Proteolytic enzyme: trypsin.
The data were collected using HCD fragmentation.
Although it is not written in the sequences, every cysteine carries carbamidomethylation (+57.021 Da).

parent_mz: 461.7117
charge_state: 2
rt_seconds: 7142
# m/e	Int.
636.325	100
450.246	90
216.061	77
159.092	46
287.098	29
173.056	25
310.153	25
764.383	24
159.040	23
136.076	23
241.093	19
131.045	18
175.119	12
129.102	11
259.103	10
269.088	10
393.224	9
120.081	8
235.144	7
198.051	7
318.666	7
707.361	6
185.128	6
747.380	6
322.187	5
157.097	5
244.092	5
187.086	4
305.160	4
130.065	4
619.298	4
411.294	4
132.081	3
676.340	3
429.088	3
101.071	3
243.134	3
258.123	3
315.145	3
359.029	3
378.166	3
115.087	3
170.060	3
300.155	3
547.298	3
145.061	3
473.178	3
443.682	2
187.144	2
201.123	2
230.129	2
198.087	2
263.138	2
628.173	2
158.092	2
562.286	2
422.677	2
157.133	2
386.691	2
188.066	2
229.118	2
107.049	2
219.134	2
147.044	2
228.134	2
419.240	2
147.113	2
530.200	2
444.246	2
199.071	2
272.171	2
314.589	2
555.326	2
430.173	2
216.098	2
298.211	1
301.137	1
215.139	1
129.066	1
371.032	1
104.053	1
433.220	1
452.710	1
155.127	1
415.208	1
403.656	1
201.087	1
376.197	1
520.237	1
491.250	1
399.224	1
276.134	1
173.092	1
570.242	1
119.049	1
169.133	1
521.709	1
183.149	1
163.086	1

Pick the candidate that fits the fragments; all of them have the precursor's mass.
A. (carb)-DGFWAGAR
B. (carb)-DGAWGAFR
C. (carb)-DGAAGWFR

Answer: B
Count of matched b and y ions: 5 for A, 13 for B and 9 for C.

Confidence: 0.99
Identified fragments: 101.071 internal GA-28 | 120.081 imm. F | 129.066 internal GA | 131.045 a1 | 158.092 y1-17 | 159.040 b1 | 159.092 imm. W | 175.119 y1 | 188.066 a2 | 198.051 b2-18 | 216.061 b2 | 230.129 internal AW-28 | 258.123 internal AW | 259.103 a3 | 269.088 b3-18 | 276.134 internal GAF | 287.098 b3 | 305.160 y2-17 | 310.153 y5-17^2+ | 315.145 internal GAW | 318.666 y5^2+ | 322.187 y2 | 376.197 y3-17 | 393.224 y3 | 433.220 y4-17 | 450.246 y4 | 452.710 p-18^2+ | 473.178 b4 | 530.200 b5 | 619.298 y5-17 | 636.325 y5 | 707.361 y6 | 764.383 y7